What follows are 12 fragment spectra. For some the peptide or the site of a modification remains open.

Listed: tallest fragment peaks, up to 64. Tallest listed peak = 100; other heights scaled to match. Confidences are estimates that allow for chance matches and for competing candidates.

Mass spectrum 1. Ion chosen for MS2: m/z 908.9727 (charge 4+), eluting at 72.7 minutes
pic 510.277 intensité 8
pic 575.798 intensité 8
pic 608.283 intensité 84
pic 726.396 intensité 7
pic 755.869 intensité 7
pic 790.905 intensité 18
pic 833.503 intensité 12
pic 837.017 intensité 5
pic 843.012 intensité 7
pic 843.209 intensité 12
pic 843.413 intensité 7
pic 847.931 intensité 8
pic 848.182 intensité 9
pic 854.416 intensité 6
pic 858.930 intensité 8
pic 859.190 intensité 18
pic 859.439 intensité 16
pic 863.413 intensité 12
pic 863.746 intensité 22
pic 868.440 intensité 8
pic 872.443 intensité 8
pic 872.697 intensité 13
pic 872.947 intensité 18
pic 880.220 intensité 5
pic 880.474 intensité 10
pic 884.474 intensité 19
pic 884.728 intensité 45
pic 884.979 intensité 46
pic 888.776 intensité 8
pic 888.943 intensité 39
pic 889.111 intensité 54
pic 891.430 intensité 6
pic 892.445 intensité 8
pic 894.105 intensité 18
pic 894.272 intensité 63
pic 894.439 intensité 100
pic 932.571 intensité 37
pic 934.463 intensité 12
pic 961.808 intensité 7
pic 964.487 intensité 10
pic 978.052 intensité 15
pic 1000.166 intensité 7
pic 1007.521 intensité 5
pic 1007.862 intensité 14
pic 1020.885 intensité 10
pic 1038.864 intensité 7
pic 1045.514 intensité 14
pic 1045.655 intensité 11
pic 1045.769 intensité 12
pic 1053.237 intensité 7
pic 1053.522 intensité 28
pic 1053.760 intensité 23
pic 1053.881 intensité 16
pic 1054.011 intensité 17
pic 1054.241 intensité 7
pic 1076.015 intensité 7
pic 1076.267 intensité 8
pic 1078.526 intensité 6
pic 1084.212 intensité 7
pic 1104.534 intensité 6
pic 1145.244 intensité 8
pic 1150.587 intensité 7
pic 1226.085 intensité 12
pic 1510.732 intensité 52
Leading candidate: SIFQHIQS(ph)AQSQRSPSELFAQHIVTIVHHVK (25%); else SIFQHIQSAQSQRS(ph)PSELFAQHIVTIVHHVK (20%); else S(ph)IFQHIQSAQSQRSPSELFAQHIVTIVHHVK (15%); else SIFQHIQSAQS(ph)QRSPSELFAQHIVTIVHHVK (5%)
The fragments leave the site open.
Neutral mass: 3631.862 Da
Assigned peaks under the best match:
884.979 → precursor-H3PO4^4 M+2
884.728 → precursor-H3PO4^4 M+1
932.571 → y8
863.746 → b22^3 M+1
884.474 → precursor-H3PO4^4
790.905 → b14-H3PO4^2
978.052 → y17^2
1007.862 → y26^3 M+1
863.413 → b22^3
1226.085 → b21^2
833.503 → y7
1045.655 → y9
726.396 → b6
1084.212 → b28^3
1007.521 → y26^3

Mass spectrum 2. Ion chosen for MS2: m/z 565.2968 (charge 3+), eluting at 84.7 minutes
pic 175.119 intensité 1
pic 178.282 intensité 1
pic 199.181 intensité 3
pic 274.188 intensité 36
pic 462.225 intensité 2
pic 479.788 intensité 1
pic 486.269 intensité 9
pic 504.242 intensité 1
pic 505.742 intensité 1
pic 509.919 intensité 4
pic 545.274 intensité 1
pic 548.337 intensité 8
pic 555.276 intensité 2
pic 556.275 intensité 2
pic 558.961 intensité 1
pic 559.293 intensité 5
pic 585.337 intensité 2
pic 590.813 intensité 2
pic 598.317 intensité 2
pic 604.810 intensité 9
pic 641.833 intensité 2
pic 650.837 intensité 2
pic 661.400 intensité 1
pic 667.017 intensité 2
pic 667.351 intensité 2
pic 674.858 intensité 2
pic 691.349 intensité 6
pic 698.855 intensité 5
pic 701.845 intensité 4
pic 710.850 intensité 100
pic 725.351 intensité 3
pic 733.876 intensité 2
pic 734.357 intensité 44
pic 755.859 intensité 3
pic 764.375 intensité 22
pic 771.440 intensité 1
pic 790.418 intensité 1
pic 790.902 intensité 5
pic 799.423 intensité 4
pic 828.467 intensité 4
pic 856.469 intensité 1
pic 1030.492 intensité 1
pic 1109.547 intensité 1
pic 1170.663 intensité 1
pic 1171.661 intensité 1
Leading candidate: LISEILSESVVPDVR with a calcium ion in place of two protons (+37.947 Da) (unlocalised) (90%)
Neutral mass: 1692.869 Da
Assigned peaks:
734.357 → y13^2
274.188 → y2
486.269 → y4
559.293 → precursor-H2O^3
790.902 → y14^2
199.181 → a2
725.351 → y13-H2O^2
585.337 → y5
1109.547 → b10
175.119 → y1
771.440 → y7

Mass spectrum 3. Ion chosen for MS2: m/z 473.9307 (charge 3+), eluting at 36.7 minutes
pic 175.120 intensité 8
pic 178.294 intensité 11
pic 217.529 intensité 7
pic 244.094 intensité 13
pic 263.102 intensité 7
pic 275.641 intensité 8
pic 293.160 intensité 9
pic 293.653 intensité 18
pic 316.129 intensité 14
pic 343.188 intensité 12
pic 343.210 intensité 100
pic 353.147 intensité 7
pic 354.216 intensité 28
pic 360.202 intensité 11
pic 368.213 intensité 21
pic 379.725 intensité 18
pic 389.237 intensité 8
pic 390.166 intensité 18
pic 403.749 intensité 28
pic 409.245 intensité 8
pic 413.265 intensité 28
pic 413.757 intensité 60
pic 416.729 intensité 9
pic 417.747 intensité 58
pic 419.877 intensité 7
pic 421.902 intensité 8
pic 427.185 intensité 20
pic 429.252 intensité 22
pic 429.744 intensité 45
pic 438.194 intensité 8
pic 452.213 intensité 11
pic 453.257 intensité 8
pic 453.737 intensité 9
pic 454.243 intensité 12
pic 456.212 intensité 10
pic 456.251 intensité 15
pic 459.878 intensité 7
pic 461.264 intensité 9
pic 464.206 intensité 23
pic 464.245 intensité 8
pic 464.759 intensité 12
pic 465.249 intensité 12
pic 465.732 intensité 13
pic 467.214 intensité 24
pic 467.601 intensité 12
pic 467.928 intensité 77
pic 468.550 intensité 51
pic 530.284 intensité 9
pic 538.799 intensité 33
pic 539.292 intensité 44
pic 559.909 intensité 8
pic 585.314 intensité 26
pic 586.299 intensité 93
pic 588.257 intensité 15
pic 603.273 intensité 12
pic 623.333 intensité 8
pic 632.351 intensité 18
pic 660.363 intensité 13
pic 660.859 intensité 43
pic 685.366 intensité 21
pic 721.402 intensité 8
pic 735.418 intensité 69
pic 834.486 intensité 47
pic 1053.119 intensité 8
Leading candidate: VGIQHSLVN(deam)QPAR (75%); else VGIQHSLVNQ(deam)PAR (20%)
The fragments leave the site open.
Neutral mass: 1418.770 Da
Assigned peaks under the best match:
343.210 → y3
586.299 → y5
467.928 → precursor-H2O^3
735.418 → b7
417.747 → b8^2
834.486 → b8
539.292 → b10^2
660.859 → y12^2
368.213 → b7^2
685.366 → y6
632.351 → y11^2
293.653 → y5^2
456.251 → internal LVN(deam)Q
244.094 → internal N(deam)Q
454.243 → y4-NH3
343.188 → y6^2
530.284 → b10-H2O^2
453.257 → y4-H2O
175.120 → y1
623.333 → b12^2
421.902 → y11^3

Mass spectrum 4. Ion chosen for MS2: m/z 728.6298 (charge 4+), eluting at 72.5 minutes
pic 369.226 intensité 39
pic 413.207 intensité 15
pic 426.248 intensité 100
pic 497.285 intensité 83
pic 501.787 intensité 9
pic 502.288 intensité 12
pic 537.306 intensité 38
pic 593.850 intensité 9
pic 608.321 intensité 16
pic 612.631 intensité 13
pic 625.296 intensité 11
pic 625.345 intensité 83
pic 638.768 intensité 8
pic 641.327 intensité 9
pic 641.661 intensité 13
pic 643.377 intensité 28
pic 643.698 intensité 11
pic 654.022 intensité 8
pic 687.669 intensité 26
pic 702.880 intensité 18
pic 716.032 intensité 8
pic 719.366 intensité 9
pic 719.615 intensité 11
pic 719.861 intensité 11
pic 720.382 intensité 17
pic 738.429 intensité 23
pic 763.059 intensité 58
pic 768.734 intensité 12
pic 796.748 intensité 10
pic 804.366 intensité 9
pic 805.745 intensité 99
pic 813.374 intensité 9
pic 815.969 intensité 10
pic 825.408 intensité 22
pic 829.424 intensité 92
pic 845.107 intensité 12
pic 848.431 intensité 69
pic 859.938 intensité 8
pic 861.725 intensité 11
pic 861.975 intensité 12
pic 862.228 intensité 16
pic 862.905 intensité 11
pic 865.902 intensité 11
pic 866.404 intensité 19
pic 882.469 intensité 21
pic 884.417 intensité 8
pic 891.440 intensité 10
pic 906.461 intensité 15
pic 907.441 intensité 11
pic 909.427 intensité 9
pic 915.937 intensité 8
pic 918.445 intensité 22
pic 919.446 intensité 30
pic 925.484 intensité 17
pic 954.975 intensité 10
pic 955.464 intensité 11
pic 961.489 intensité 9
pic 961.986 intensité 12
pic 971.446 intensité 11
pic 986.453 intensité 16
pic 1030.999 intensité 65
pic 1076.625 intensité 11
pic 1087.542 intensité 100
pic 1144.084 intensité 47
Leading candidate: HELLLGAAGAGPGAGPQQATPGALLQAGPPR, carrying a calcium ion in place of two protons (+37.947 Da) at an undetermined site (40%)
Neutral mass: 2910.490 Da
Assigned peaks:
1087.542 → b24^2
426.248 → y4
497.285 → y5
625.345 → y6
1030.999 → b23^2
1144.084 → b25^2
369.226 → y3
738.429 → y7
918.445 → b20^2
608.321 → y6-NH3
1076.625 → y11

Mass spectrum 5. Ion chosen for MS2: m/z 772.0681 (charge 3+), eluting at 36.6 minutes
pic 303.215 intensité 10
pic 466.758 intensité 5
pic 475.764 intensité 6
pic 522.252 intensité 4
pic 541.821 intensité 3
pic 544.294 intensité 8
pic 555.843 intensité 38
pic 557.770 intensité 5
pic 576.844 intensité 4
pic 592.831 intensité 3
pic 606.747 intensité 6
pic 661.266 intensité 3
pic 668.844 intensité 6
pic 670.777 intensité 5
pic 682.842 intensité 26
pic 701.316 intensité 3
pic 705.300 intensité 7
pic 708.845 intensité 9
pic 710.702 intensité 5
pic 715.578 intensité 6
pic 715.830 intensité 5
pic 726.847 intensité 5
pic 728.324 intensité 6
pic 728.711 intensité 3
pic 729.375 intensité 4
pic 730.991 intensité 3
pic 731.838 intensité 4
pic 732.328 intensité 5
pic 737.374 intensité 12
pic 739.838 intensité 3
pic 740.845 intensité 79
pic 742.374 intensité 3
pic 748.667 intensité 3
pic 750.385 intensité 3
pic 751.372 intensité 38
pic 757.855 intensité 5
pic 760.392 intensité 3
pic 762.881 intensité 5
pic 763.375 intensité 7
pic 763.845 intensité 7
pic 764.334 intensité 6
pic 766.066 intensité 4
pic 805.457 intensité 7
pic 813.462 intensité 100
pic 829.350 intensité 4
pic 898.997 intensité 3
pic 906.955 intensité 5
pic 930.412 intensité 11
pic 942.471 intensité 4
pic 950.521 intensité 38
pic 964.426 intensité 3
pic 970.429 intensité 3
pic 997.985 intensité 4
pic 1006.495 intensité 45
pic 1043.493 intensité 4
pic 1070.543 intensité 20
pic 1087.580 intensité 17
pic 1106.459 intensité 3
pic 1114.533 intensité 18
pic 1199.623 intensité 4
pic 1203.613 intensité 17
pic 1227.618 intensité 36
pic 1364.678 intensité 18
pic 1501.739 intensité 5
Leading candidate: no confident match
Neutral mass: 2313.182 Da

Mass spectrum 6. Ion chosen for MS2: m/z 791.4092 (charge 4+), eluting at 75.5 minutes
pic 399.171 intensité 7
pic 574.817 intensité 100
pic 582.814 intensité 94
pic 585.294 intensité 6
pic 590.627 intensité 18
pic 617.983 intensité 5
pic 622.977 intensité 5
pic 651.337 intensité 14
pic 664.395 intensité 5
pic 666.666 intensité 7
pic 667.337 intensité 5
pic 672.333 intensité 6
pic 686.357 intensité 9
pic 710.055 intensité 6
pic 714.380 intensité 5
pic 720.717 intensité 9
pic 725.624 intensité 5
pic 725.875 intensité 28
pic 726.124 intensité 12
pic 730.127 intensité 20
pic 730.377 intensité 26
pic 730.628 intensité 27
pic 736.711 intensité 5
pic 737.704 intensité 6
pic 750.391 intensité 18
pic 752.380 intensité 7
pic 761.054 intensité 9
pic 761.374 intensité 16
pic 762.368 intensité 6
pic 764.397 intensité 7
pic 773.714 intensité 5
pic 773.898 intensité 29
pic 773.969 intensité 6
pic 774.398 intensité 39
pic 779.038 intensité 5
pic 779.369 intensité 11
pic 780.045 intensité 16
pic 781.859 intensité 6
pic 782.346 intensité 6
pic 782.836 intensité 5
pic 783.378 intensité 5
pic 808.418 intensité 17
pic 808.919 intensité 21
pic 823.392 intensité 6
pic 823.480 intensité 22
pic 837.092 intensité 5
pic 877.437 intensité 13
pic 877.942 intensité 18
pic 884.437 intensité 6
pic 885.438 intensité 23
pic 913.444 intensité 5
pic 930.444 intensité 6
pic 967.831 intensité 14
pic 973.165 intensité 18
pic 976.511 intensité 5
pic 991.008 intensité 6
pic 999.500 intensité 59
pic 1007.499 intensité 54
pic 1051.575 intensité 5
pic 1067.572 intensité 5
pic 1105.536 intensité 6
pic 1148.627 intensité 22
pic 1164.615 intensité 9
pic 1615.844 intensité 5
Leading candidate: MIPAVAANIHPTGSGPTPPGM(ox)PPMPGNILGPR picked at isotope +1 (45%); else MIPAVAANIHPTGSGPTPP(ox)GMPPMPGNILGPR picked at isotope +1 (10%)
The fragments leave the site open.
Neutral mass: 3161.608 Da (M+1 peak)
Assigned peaks under the best match:
574.817 → y11^2
1007.499 → b21^2
774.398 → y15^2 M+1
773.898 → y15^2
730.628 → y30^4 M+2
730.377 → y30^4 M+1
823.480 → y8
1148.627 → y11
808.919 → b17^2 M+1
730.127 → y30^4
973.165 → y30^3
750.391 → b8-H2O
808.418 → b17^2
761.054 → y23^3
399.171 → internal PPGM(ox)
1615.844 → b17
1051.575 → y10

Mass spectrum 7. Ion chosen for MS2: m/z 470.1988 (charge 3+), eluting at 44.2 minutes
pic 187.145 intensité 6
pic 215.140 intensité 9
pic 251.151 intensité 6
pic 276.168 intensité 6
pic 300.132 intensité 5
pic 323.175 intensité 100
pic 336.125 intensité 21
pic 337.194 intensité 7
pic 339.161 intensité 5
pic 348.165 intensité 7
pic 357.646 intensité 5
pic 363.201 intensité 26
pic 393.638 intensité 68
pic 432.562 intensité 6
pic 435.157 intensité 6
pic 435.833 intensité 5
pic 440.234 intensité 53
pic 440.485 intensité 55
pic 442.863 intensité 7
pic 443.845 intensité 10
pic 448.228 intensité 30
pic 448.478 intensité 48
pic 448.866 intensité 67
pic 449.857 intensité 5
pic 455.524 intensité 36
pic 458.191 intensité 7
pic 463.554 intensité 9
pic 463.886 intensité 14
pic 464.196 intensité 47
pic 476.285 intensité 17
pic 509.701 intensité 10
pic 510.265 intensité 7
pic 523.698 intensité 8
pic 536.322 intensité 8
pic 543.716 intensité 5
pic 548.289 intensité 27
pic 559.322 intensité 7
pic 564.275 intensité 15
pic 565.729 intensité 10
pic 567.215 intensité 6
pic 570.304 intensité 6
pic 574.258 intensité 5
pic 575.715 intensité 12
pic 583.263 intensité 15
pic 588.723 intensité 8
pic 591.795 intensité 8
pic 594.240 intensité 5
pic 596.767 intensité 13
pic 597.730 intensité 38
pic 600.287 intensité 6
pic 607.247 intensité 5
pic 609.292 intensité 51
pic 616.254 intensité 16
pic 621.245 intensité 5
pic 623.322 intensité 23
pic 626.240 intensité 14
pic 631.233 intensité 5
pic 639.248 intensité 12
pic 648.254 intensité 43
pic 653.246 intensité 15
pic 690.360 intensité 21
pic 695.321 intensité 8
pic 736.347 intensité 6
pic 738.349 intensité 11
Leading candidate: ITATMDDM(ox)LSTR, carrying a calcium ion in place of two protons (+37.947 Da) at an undetermined site (90%)
Neutral mass: 1407.575 Da
Assigned peaks:
448.866 → precursor-CH4SO^3
464.196 → precursor-H2O^3
648.254 → y11^2
597.730 → y10^2
363.201 → y3
623.322 → y5
476.285 → y4
616.254 → y11-CH4SO^2
639.248 → y11-H2O^2
738.349 → y6
565.729 → y10-CH4SO^2
215.140 → b2
588.723 → y10-H2O^2
559.322 → y5-CH4SO
276.168 → y2
187.145 → a2

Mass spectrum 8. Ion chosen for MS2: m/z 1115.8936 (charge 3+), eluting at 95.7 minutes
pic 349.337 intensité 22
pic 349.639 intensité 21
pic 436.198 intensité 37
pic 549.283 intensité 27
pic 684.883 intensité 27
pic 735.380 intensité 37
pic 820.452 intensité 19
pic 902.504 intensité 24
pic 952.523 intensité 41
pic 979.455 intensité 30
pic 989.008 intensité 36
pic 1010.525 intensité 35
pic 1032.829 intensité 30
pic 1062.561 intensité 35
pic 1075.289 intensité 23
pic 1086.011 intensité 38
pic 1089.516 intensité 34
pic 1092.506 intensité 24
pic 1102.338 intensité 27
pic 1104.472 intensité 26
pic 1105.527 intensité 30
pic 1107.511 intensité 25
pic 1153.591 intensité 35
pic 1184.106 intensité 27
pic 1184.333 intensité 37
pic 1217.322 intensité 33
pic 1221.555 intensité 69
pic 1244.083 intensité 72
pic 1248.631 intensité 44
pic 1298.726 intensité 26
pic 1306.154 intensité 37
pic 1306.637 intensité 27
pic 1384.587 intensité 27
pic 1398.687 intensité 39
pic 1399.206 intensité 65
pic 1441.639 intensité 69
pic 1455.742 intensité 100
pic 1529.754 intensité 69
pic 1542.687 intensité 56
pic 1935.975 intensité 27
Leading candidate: FRELPAGINSIVAIASYTGYNQEDSVIM(ox)NR picked at isotope +1 (70%); else FRELPAGIN(deam)SIVAIASYTGYNQEDSVIM(ox)NR (15%)
The extra dalton could be deamidation or an isotope peak.
Neutral mass: 3344.659 Da (M+1 peak)
Assigned peaks under the best match:
1441.639 → y12
1221.555 → y10
1542.687 → y13
952.523 → b18^2
1398.687 → b26^2
436.198 → y3
735.380 → y6
1062.561 → b20^2
979.455 → y8
684.883 → b13^2
549.283 → y4
1107.511 → y9

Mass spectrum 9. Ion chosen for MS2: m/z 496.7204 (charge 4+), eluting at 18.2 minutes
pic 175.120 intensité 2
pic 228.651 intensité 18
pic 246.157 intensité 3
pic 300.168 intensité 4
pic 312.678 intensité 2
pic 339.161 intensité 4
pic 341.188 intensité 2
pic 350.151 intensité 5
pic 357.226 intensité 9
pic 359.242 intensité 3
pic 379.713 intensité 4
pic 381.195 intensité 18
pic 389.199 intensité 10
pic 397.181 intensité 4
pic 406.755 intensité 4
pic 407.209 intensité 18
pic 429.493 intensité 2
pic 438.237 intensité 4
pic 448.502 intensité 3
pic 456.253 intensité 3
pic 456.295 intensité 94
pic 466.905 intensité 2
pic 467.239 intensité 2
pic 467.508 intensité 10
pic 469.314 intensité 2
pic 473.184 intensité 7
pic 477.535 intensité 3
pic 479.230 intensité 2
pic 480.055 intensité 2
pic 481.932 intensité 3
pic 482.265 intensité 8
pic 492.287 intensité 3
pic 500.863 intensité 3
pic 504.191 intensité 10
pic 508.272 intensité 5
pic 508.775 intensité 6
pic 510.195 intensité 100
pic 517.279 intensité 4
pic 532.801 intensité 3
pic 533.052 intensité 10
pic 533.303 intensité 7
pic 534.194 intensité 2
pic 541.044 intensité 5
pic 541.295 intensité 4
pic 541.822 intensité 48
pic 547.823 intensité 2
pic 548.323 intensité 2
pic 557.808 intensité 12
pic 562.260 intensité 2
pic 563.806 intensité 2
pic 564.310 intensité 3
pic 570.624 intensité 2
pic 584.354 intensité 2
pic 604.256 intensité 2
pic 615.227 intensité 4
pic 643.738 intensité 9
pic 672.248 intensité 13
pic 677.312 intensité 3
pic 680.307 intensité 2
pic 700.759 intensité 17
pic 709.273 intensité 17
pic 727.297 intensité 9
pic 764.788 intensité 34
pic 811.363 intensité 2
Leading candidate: SHHAPM(ox)S(ph)PGSSGGGGQPLAR (50%); else SHHAPM(ox)SPGS(ph)SGGGGQPLAR (15%); else SHHAPM(ox)SPGSS(ph)GGGGQPLAR (10%); else S(ph)HHAPM(ox)SPGSSGGGGQPLAR (10%)
The fragments leave the site open.
Neutral mass: 1982.852 Da
Assigned peaks under the best match:
510.195 → b16^3
456.295 → y4
764.788 → b16^2
228.651 → y4^2
700.759 → b15^2
672.248 → b14^2
467.508 → b15^3
643.738 → b13^2
615.227 → b12^2
246.157 → y2
359.242 → y3
448.502 → b14^3
341.188 → y7-NH3^2
429.493 → b13^3
534.194 → b10-H2O^2
584.354 → y5
175.120 → y1
312.678 → y6-NH3^2

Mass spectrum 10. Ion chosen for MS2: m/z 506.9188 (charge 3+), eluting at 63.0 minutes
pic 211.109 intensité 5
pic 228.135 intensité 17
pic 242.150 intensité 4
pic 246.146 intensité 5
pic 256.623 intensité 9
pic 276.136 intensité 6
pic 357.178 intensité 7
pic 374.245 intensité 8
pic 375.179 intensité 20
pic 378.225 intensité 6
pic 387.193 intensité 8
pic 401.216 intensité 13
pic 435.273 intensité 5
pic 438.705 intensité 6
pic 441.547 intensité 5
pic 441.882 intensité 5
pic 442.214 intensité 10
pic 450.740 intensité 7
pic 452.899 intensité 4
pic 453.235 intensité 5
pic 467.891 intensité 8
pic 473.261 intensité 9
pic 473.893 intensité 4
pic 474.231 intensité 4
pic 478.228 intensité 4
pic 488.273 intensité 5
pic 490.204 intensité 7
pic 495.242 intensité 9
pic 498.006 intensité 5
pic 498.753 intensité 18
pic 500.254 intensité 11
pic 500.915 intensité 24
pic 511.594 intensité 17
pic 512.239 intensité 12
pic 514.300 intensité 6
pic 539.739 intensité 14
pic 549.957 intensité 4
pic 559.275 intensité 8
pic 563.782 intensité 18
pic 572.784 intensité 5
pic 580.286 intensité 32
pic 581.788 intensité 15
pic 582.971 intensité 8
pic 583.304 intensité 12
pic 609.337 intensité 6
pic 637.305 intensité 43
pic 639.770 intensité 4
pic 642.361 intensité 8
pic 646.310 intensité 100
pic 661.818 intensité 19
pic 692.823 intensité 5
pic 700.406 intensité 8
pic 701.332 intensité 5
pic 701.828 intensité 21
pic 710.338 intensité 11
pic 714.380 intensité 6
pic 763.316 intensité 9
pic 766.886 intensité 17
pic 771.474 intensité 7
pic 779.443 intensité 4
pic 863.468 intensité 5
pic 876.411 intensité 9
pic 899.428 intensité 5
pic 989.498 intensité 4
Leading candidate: VQEFDSGLLHW(diox)R (85%)
Neutral mass: 1517.735 Da
Assigned peaks:
646.310 → y10^2
637.305 → y10-H2O^2
500.915 → precursor-H2O^3
701.828 → y11-NH3^2
375.179 → y2-H2O
563.782 → b10^2
228.135 → b2
581.788 → y9^2
512.239 → y3-H2O
710.338 → y11^2
876.411 → b8
357.178 → b3
450.740 → y7^2
572.784 → y9-H2O^2
211.109 → b2-NH3
701.332 → y11-H2O^2
474.231 → y11^3 M+1
473.893 → y11^3
989.498 → b9

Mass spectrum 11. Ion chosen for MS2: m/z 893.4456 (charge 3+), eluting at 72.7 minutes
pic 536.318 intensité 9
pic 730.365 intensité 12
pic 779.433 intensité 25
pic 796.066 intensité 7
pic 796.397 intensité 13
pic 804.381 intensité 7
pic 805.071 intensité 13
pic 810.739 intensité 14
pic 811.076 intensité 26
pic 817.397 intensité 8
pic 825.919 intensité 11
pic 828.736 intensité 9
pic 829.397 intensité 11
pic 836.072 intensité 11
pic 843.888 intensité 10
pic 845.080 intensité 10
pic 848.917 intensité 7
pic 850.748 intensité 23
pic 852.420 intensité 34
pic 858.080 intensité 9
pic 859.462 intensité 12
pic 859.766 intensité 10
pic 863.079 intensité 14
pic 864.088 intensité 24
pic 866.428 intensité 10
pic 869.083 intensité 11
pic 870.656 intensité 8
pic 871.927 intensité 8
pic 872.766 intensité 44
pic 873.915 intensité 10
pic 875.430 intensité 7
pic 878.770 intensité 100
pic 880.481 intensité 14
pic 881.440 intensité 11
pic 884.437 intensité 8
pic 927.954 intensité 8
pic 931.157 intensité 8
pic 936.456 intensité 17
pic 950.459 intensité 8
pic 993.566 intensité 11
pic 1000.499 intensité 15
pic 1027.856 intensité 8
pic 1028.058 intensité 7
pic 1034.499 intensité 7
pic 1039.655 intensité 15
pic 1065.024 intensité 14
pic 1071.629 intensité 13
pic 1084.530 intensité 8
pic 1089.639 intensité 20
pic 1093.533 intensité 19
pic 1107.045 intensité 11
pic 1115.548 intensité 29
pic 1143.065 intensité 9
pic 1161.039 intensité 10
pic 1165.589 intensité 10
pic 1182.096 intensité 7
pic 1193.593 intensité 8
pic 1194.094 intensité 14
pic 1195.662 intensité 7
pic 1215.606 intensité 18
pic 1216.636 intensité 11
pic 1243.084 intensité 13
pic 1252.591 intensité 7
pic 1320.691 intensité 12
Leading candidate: TFTVTEKPEVIDASELTPAVTTYK with a calcium ion in place of two protons (+37.947 Da); the site is not settled (40%)
Neutral mass: 2677.315 Da
Assigned peaks:
1115.548 → y20^2
811.076 → y22^3 M+1
779.433 → y7
1215.606 → y22^2
936.456 → y17^2
1000.499 → y18^2
810.739 → y22^3
880.481 → y8
1065.024 → y19^2
1107.045 → y20-NH3^2
993.566 → y9
859.766 → y23^3
950.459 → b17^2
1034.499 → b19^2

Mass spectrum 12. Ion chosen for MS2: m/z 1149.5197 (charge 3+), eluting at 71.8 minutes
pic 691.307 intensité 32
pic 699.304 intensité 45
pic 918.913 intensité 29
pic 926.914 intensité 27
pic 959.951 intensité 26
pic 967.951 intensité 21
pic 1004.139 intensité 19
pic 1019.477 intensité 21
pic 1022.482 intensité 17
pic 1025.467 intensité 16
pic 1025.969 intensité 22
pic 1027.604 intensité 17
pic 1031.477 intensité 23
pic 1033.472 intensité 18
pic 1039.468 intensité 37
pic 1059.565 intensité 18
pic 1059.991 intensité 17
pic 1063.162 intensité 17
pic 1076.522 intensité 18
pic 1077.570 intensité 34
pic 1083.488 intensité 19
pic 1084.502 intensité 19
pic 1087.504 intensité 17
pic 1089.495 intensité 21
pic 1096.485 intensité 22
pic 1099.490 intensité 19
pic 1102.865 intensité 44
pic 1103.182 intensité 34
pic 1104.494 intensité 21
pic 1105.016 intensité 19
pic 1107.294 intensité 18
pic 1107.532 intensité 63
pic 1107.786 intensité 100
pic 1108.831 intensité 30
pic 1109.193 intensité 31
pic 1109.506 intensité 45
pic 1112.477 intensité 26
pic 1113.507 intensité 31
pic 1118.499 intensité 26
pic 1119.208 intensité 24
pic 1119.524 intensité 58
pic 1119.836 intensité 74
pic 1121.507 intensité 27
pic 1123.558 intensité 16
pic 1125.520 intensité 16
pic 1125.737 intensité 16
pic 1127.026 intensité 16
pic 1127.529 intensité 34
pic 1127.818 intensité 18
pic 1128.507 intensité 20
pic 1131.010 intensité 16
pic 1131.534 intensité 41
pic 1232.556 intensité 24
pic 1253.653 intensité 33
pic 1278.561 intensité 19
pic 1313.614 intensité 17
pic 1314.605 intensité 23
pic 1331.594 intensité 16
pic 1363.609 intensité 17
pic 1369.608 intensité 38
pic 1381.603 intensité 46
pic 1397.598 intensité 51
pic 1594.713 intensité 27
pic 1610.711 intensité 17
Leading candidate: TEPGIGPEGNMGTGAPQPNLM(ox)PSTPDSGMYSPSR (20%); else TEPGIGPEGNMGTGAPQPNLMPSTPDSGM(ox)YSPSR (15%)
The fragments leave the site open.
Neutral mass: 3445.537 Da
Assigned peaks under the best match:
1381.603 → y13
1369.608 → b15
1039.468 → y19^2
691.307 → y13^2
1594.713 → b17
926.914 → y17^2
1096.485 → y10
1083.488 → b11
1363.609 → y13-H2O

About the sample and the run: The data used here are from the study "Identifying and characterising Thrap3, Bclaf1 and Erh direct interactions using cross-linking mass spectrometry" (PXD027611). The specimen is from Mus musculus. Recorded for this sample: strain: mouse embryonic stem cells; material: nuclear extract; treatment: DSSO cross-linking; extract: anti-ARID1A immunoprecipitation, high-pH reversed-phase fractionated. Enzyme: trypsin. The measurements used Orbitrap Fusion Lumos as the mass spectrometer and CID for fragmentation.